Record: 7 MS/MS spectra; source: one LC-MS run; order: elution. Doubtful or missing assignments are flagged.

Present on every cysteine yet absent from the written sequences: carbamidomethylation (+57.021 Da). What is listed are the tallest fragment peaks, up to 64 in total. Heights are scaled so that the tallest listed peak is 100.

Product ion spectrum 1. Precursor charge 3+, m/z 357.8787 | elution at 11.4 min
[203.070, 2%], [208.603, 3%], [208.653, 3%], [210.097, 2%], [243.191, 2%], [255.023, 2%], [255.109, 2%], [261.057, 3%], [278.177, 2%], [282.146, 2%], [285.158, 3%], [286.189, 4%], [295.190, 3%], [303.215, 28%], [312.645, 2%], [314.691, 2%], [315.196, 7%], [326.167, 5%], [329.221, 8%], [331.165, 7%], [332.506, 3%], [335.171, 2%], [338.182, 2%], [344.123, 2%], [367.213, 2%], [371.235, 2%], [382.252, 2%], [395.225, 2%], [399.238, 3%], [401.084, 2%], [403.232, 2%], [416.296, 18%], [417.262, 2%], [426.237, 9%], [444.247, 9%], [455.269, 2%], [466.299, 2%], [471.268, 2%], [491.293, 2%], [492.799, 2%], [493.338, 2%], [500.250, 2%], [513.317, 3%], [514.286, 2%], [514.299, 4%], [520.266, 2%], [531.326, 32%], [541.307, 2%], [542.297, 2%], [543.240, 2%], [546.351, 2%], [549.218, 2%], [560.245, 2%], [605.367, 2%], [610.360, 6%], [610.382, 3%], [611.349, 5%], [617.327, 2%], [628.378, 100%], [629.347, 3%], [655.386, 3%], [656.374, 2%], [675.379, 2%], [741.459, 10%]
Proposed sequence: SDKIPDIKR
Estimated confidence: confident
PTMs: none
Chemical formula: C46H82N14O15
Error: +5.5 ppm
Matched intensity: 70%
Annotation:
[203.070, 2%] (b2), [208.603, 3%] (?), [208.653, 3%] (y3++), [210.097, 2%] (?), [243.191, 2%] (?), [255.023, 2%] (?), [255.109, 2%] (?), [261.057, 3%] (?), [278.177, 2%] (?), [282.146, 2%] (?), [285.158, 3%] (?), [286.189, 4%] (y2-NH3), [295.190, 3%] (?), [303.215, 28%] (y2), [312.645, 2%] (?), [314.691, 2%] (y5++), [315.196, 7%] (?), [326.167, 5%] (?), [329.221, 8%] (?), [331.165, 7%] (b3), [332.506, 3%] (?), [335.171, 2%] (?), [338.182, 2%] (?), [344.123, 2%] (?), [367.213, 2%] (?), [371.235, 2%] (y6++), [382.252, 2%] (?), [395.225, 2%] (?), [399.238, 3%] (?), [401.084, 2%] (?), [403.232, 2%] (?), [416.296, 18%] (y3), [417.262, 2%] (?), [426.237, 9%] (b4-H2O), [444.247, 9%] (b4), [455.269, 2%] (?), [466.299, 2%] (?), [471.268, 2%] (?), [491.293, 2%] (?), [492.799, 2%] (y8++), [493.338, 2%] (?), [500.250, 2%] (?), [513.317, 3%] (y4-H2O), [514.286, 2%] (?), [514.299, 4%] (y4-NH3), [520.266, 2%] (?), [531.326, 32%] (y4), [541.307, 2%] (b5), [542.297, 2%] (?), [543.240, 2%] (?), [546.351, 2%] (?), [549.218, 2%] (?), [560.245, 2%] (?), [605.367, 2%] (?), [610.360, 6%] (y5-H2O), [610.382, 3%] (?), [611.349, 5%] (y5-NH3), [617.327, 2%] (?), [628.378, 100%] (y5), [629.347, 3%] (?), [655.386, 3%] (?), [656.374, 2%] (?), [675.379, 2%] (?), [741.459, 10%] (y6)

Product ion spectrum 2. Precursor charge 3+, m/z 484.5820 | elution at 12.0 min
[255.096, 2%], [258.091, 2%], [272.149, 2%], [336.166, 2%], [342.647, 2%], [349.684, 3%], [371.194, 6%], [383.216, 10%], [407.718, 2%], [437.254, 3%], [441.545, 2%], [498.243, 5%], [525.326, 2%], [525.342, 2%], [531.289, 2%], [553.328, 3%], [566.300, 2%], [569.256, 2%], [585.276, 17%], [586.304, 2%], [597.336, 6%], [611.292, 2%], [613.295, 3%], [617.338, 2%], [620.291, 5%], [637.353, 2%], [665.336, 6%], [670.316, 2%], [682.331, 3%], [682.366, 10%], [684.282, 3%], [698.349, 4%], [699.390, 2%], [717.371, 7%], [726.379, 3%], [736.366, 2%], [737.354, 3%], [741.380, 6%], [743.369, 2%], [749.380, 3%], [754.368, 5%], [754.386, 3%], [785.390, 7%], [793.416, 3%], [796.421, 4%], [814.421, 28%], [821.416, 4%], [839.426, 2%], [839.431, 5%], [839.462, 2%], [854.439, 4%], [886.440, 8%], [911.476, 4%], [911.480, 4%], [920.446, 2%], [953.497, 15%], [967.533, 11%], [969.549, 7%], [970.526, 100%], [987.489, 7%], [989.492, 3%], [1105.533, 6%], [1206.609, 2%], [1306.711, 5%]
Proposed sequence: LVDHTTSLSDHAR
Estimated confidence: confident
PTMs: none
Chemical formula: C60H98N20O22
Error: +5.3 ppm
Matched intensity: 19%
Annotation:
[255.096, 2%] (?), [258.091, 2%] (?), [272.149, 2%] (?), [336.166, 2%] (?), [342.647, 2%] (?), [349.684, 3%] (y6++), [371.194, 6%] (?), [383.216, 10%] (y3), [407.718, 2%] (?), [437.254, 3%] (?), [441.545, 2%] (?), [498.243, 5%] (y4), [525.326, 2%] (?), [525.342, 2%] (?), [531.289, 2%] (?), [553.328, 3%] (?), [566.300, 2%] (b5), [569.256, 2%] (?), [585.276, 17%] (y5), [586.304, 2%] (?), [597.336, 6%] (?), [611.292, 2%] (y11-H2O++), [613.295, 3%] (?), [617.338, 2%] (?), [620.291, 5%] (y11++), [637.353, 2%] (?), [665.336, 6%] (?), [670.316, 2%] (?), [682.331, 3%] (?), [682.366, 10%] (?), [684.282, 3%] (?), [698.349, 4%] (?), [699.390, 2%] (?), [717.371, 7%] (?), [726.379, 3%] (a7), [736.366, 2%] (b7-H2O), [737.354, 3%] (?), [741.380, 6%] (?), [743.369, 2%] (?), [749.380, 3%] (?), [754.368, 5%] (b7), [754.386, 3%] (?), [785.390, 7%] (y7), [793.416, 3%] (?), [796.421, 4%] (?), [814.421, 28%] (?), [821.416, 4%] (?), [839.426, 2%] (?), [839.431, 5%] (?), [839.462, 2%] (?), [854.439, 4%] (?), [886.440, 8%] (y8), [911.476, 4%] (?), [911.480, 4%] (?), [920.446, 2%] (?), [953.497, 15%] (?), [967.533, 11%] (?), [969.549, 7%] (?), [970.526, 100%] (?), [987.489, 7%] (y9), [989.492, 3%] (?), [1105.533, 6%] (?), [1206.609, 2%] (?), [1306.711, 5%] (?)

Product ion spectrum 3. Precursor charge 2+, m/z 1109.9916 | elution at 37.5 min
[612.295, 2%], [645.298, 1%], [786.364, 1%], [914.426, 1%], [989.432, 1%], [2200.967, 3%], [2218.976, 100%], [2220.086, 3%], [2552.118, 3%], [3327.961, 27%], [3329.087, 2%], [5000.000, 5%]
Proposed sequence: IECELYCVTHQSSSNTYK
Estimated confidence: possible
Annotation:
[612.295, 2%] (y5), [645.298, 1%] (b5), [786.364, 1%] (y7), [914.426, 1%] (y8), [989.432, 1%] (?), [2200.967, 3%] (?), [2218.976, 100%] (precursor), [2220.086, 3%] (?), [2552.118, 3%] (?), [3327.961, 27%] (?), [3329.087, 2%] (?), [5000.000, 5%] (?)

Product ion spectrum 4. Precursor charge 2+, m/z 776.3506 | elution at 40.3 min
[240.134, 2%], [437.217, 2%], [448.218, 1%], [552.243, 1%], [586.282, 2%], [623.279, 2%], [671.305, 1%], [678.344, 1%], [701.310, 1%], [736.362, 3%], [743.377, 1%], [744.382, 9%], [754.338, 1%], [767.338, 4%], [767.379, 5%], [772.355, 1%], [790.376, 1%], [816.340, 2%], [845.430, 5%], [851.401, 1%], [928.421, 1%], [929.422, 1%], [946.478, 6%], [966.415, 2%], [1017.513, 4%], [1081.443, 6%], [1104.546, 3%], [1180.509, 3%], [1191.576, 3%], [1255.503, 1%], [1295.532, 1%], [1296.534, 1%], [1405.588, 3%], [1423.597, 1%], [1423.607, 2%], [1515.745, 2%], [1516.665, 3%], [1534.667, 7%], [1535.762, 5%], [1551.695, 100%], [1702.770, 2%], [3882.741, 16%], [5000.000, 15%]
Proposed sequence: KQDVDDDLADFDR
Estimated confidence: confident
PTMs: none
Chemical formula: C64H98N18O27
Error: +1.1 ppm
Matched intensity: 58%
Annotation:
[240.134, 2%] (b2-NH3), [437.217, 2%] (y3), [448.218, 1%] (?), [552.243, 1%] (y4), [586.282, 2%] (b5), [623.279, 2%] (y5), [671.305, 1%] (?), [678.344, 1%] (?), [701.310, 1%] (b6), [736.362, 3%] (y6), [743.377, 1%] (?), [744.382, 9%] (?), [754.338, 1%] (?), [767.338, 4%] (precursor-H2O++), [767.379, 5%] (?), [772.355, 1%] (?), [790.376, 1%] (?), [816.340, 2%] (b7), [845.430, 5%] (?), [851.401, 1%] (?), [928.421, 1%] (?), [929.422, 1%] (b8), [946.478, 6%] (?), [966.415, 2%] (y8), [1017.513, 4%] (?), [1081.443, 6%] (y9), [1104.546, 3%] (?), [1180.509, 3%] (y10), [1191.576, 3%] (?), [1255.503, 1%] (?), [1295.532, 1%] (y11), [1296.534, 1%] (y11 M+1), [1405.588, 3%] (y12-H2O), [1423.597, 1%] (y12), [1423.607, 2%] (?), [1515.745, 2%] (?), [1516.665, 3%] (?), [1534.667, 7%] (?), [1535.762, 5%] (?), [1551.695, 100%] (precursor), [1702.770, 2%] (?), [3882.741, 16%] (?), [5000.000, 15%] (?)
Probably mixed in: VNFSSATTPNMVQR/2 at m/z 776.38, with b4 448.218, y6 744.382, y7 845.430, y8 946.478, y9 1017.513, y10 1104.546, y11 1191.576

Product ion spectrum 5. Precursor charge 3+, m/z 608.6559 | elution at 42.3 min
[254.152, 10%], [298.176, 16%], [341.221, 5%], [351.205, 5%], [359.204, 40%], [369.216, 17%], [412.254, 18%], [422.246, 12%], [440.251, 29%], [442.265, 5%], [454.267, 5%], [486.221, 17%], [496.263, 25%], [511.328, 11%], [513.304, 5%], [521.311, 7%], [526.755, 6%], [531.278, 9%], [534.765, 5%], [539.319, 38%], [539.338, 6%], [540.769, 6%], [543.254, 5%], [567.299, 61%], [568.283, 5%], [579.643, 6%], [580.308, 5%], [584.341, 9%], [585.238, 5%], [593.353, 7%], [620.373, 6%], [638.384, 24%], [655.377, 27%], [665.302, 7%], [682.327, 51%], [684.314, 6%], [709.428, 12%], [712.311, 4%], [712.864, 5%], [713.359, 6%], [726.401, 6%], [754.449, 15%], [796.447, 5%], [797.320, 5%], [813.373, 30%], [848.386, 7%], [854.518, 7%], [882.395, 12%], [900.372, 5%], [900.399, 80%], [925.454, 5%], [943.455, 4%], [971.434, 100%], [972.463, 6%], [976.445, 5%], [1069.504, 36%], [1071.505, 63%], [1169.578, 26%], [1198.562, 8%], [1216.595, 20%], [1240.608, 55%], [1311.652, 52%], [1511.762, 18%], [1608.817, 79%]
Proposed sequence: SKPSIAAVVASMDAHPSR
Estimated confidence: confident
PTMs: none
Chemical formula: C77H130N24O25S
Error: +5.4 ppm
Matched intensity: 70%
Annotation:
[254.152, 10%] (?), [298.176, 16%] (int PSI), [341.221, 5%] (int AAVV), [351.205, 5%] (?), [359.204, 40%] (y3), [369.216, 17%] (b8-NH3++), [412.254, 18%] (?), [422.246, 12%] (?), [440.251, 29%] (int PSIAA), [442.265, 5%] (?), [454.267, 5%] (b10-NH3++), [486.221, 17%] (y9++), [496.263, 25%] (y4), [511.328, 11%] (?), [513.304, 5%] (b5), [521.311, 7%] (?), [526.755, 6%] (y10-H2O++), [531.278, 9%] (?), [534.765, 5%] (?), [539.319, 38%] (int PSIAAV), [539.338, 6%] (?), [540.769, 6%] (?), [543.254, 5%] (?), [567.299, 61%] (y5), [568.283, 5%] (?), [579.643, 6%] (y17+++), [580.308, 5%] (?), [584.341, 9%] (b6), [585.238, 5%] (?), [593.353, 7%] (?), [620.373, 6%] (?), [638.384, 24%] (?), [655.377, 27%] (b7), [665.302, 7%] (y6-NH3), [682.327, 51%] (y6), [684.314, 6%] (?), [709.428, 12%] (?), [712.311, 4%] (?), [712.864, 5%] (y14++), [713.359, 6%] (y14++ M+1), [726.401, 6%] (?), [754.449, 15%] (b8), [796.447, 5%] (?), [797.320, 5%] (?), [813.373, 30%] (y7), [848.386, 7%] (?), [854.518, 7%] (?), [882.395, 12%] (y8-H2O), [900.372, 5%] (?), [900.399, 80%] (y8), [925.454, 5%] (?), [943.455, 4%] (?), [971.434, 100%] (y9), [972.463, 6%] (?), [976.445, 5%] (?), [1069.504, 36%] (?), [1071.505, 63%] (?), [1169.578, 26%] (y11), [1198.562, 8%] (?), [1216.595, 20%] (?), [1240.608, 55%] (y12), [1311.652, 52%] (y13), [1511.762, 18%] (y15), [1608.817, 79%] (y16)

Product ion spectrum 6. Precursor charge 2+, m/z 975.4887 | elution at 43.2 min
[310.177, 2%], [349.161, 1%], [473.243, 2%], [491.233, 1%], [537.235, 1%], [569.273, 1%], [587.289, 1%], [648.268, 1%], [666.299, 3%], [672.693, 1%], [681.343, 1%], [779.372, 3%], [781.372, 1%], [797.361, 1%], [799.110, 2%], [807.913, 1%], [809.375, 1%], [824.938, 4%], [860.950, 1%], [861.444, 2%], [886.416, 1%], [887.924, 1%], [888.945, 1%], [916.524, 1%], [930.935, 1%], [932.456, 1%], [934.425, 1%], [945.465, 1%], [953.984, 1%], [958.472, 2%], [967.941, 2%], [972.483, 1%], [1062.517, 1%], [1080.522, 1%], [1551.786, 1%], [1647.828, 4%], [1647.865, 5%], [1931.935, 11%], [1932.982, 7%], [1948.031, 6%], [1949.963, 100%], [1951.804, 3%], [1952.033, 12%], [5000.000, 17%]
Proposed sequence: TSNPHELSLEQQIYYK
Estimated confidence: probable
PTMs: none
Chemical formula: C87H132N22O29
Error: +5.0 ppm
Matched intensity: 52%
Annotation:
[310.177, 2%] (y2), [349.161, 1%] (?), [473.243, 2%] (y3), [491.233, 1%] (?), [537.235, 1%] (b5), [569.273, 1%] (?), [587.289, 1%] (?), [648.268, 1%] (b6-H2O), [666.299, 3%] (?), [672.693, 1%] (?), [681.343, 1%] (?), [779.372, 3%] (b7), [781.372, 1%] (?), [797.361, 1%] (?), [799.110, 2%] (?), [807.913, 1%] (?), [809.375, 1%] (?), [824.938, 4%] (?), [860.950, 1%] (?), [861.444, 2%] (?), [886.416, 1%] (?), [887.924, 1%] (?), [888.945, 1%] (?), [916.524, 1%] (?), [930.935, 1%] (?), [932.456, 1%] (?), [934.425, 1%] (?), [945.465, 1%] (?), [953.984, 1%] (?), [958.472, 2%] (?), [967.941, 2%] (?), [972.483, 1%] (?), [1062.517, 1%] (?), [1080.522, 1%] (?), [1551.786, 1%] (?), [1647.828, 4%] (y13), [1647.865, 5%] (?), [1931.935, 11%] (?), [1932.982, 7%] (?), [1948.031, 6%] (?), [1949.963, 100%] (precursor), [1951.804, 3%] (?), [1952.033, 12%] (?), [5000.000, 17%] (?)

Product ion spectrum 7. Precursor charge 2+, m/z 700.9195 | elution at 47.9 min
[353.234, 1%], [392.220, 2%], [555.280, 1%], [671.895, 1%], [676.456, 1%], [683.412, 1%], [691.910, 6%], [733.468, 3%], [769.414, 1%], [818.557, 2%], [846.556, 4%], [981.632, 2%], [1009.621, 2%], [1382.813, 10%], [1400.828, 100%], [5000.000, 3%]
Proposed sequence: RPVPLLGLYSGTK
Estimated confidence: probable
PTMs: none
Chemical formula: C65H109N17O17
Error: +4.1 ppm
Matched intensity: 87%
Annotation:
[353.234, 1%] (b3), [392.220, 2%] (y4), [555.280, 1%] (y5), [671.895, 1%] (?), [676.456, 1%] (b6), [683.412, 1%] (?), [691.910, 6%] (precursor-H2O++), [733.468, 3%] (b7), [769.414, 1%] (?), [818.557, 2%] (?), [846.556, 4%] (b8), [981.632, 2%] (a9), [1009.621, 2%] (b9), [1382.813, 10%] (?), [1400.828, 100%] (precursor), [5000.000, 3%] (?)

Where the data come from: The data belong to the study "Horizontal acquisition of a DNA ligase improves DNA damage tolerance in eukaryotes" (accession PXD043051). Material from Adineta vaga was analysed. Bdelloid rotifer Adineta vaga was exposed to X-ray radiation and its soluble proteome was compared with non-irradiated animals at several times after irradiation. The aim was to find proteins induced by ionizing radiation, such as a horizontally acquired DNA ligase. Sample details: material: whole animal soluble protein extract. Proteolytic enzyme: trypsin. MS instrument: timsTOF Pro.